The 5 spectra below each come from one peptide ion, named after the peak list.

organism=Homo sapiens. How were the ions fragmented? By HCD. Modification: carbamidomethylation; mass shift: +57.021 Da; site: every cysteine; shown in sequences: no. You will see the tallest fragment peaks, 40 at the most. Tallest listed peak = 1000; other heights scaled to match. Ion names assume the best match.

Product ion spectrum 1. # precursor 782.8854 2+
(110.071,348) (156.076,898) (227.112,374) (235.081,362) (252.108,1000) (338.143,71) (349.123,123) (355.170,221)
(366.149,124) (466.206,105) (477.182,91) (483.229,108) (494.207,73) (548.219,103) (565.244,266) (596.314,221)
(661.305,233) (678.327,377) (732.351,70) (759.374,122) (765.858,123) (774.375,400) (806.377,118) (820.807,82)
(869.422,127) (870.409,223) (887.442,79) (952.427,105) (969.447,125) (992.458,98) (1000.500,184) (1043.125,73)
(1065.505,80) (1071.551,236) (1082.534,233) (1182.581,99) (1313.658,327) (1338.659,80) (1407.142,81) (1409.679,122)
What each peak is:
  110.071 Imm-H
  156.076 y1
  227.112 y2
  235.081 b2-NH3
  252.108 b2
  338.143 y3-NH3
  349.123 b3-NH3
  355.170 y3
  366.149 b3
  466.206 y4-NH3
  477.182 b4-NH3
  483.229 y4
  494.207 b4
  548.219 b5-NH3
  565.244 b5
  596.314 y5
  661.305 b6-NH3
  678.327 b6
  759.374 y6
  774.375 p-NH3 2+
  806.377 b7
  870.409 y7-NH3
  887.442 y7
  952.427 b8-NH3
  969.447 b8
  1065.505 b9-NH3
  1071.551 y9
  1082.534 b9
  1182.581 y10-NH3
  1313.658 y11
  1338.659 b11
  1409.679 b12
Peptide candidates:
1. NHNQAIQYLQQAH (prob. 99%)
Chemical formula: C67H101N23O21
Calculated mass: 1563.7542 Da
Backbone bonds with an ion: 11 of 12
Order taken from the database: N1-H2

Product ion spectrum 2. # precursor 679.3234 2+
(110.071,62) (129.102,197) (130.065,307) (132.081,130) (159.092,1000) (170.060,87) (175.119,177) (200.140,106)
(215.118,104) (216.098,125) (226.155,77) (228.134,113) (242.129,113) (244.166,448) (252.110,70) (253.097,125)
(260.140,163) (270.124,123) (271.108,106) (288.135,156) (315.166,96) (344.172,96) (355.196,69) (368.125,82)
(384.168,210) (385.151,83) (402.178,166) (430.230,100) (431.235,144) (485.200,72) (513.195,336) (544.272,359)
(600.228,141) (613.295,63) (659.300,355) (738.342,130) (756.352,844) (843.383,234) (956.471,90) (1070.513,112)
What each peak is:
  129.102 y1-H2O
  159.092 Imm-W
  200.140 int. NL-CO
  216.098 int. TN
  226.155 y2-H2O
  228.134 int. NL
  244.166 y2
  260.140 a2
  270.124 b2-H2O
  288.135 b2
  315.166 int. NLS
  355.196 y3-H2O
  384.168 b3-H2O
  385.151 b3-NH3
  402.178 b3
  430.230 y4
  513.195 int. PN(+0.98)GGGE
  544.272 y6
  659.300 y7
  738.342 y8-H2O
  756.352 y8
  843.383 y9
  956.471 y10
  1070.513 y11
Peptide candidates:
1. WTNLSPN(+0.98)GGGEPK (prob. 99%)
Chemical formula: C59H88N16O21
Calculated mass: 1356.6310 Da
Backbone bonds with an ion: 8 of 12
Order taken from the database: W1-T2, G10-E11, P12-K13

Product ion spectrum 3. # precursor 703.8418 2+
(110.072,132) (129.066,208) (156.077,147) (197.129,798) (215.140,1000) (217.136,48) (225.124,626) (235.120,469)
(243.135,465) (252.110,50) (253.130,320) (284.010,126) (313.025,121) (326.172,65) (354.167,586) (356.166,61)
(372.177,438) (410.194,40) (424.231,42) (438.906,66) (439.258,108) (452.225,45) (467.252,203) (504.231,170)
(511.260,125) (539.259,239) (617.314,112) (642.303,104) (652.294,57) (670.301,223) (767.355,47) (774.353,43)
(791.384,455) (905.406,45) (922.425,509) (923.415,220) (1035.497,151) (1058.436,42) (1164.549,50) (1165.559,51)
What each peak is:
  110.072 Imm-H
  156.077 y1
  215.140 a2
  225.124 b2-H2O
  235.120 y2-H2O
  243.135 b2
  252.110 int. NH
  253.130 y2
  354.167 b3-H2O
  372.177 b3
  452.225 int. SLNH
  467.252 b4-H2O
  504.231 y4
  617.314 y5
  774.353 y7-NH3
  791.384 y7
  905.406 y8-NH3
  922.425 y8
  1035.497 y9
  1164.549 y10
  1165.559 y10 isotope
Peptide candidates:
1. EIEIMSSLNHPH (prob. 99%)
Chemical formula: C60H95N17O20S
Calculated mass: 1405.6660 Da
Backbone bonds with an ion: 8 of 11
Order taken from the database: E1-I2, N9-H10

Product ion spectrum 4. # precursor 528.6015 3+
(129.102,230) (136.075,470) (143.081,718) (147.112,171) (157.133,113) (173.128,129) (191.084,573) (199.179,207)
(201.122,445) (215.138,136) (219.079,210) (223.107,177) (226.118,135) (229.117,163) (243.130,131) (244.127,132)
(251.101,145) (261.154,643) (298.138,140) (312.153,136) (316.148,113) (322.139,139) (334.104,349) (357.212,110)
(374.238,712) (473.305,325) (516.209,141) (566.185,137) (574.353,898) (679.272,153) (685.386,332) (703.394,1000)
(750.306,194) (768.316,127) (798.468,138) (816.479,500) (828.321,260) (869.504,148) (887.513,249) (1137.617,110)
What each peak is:
  129.102 y1-H2O
  136.075 Imm-Y
  147.112 y1
  173.128 int. LS-CO
  191.084 a2
  201.122 int. LS
  215.138 int. LE-CO
  219.079 b2
  223.107 int. SY-CO
  229.117 int. DL
  243.130 int. LE
  244.127 y2-NH3
  251.101 int. SY
  261.154 y2
  298.138 int. DLS-H2O
  316.148 int. DLS
  322.139 int. SYA
  334.104 b3
  357.212 y3-NH3
  374.238 y3
  473.305 y4
  516.209 b5-H2O
  574.353 y5
  679.272 b6-H2O
  685.386 y6-H2O
  703.394 y6
  750.306 b7-H2O
  768.316 b7
  798.468 y7-H2O
  816.479 y7
  869.504 y8-H2O
  887.513 y8
  1137.617 y10
Peptide candidates:
1. SMDLSYALETVLNK (prob. 99%)
Chemical formula: C69H114N16O24S
Calculated mass: 1582.7913 Da
Backbone bonds with an ion: 11 of 13
Order taken from the database: S1-M2, S5-Y6

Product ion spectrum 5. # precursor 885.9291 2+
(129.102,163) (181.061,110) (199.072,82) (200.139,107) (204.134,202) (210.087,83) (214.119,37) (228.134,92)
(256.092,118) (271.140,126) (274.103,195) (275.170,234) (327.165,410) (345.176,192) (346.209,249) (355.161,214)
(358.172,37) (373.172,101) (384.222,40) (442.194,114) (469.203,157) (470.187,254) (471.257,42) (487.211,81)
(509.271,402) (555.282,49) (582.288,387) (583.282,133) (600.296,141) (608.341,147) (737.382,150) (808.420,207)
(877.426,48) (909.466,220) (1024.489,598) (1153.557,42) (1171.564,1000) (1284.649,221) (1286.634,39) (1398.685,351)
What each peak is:
  129.102 y1-H2O
  199.072 b2-H2O
  200.139 int. NL-CO
  204.134 y2
  214.119 int. VN
  228.134 int. NL
  256.092 b3-H2O
  271.140 int. GVN
  274.103 b3
  275.170 y3
  345.176 a4
  346.209 y4
  355.161 b4-H2O
  358.172 int. SGVN
  373.172 b4
  384.222 int. GVNL
  469.203 b5-H2O
  470.187 b5-NH3
  487.211 b5
  509.271 y5
  582.288 b6-H2O
  600.296 b6
  608.341 y6
  737.382 y7
  808.420 y8
  877.426 p-NH3 2+
  909.466 y9
  1024.489 y10
  1153.557 y11-H2O
  1171.564 y11
  1284.649 y12
  1398.685 y13
Peptide candidates:
1. ESGVNLFDTAEVYAAGK (prob. 99%)
Chemical formula: C78H119N19O28
Calculated mass: 1769.8472 Da
Backbone bonds with an ion: 13 of 16
Order taken from the database: E1-G3, G16-K17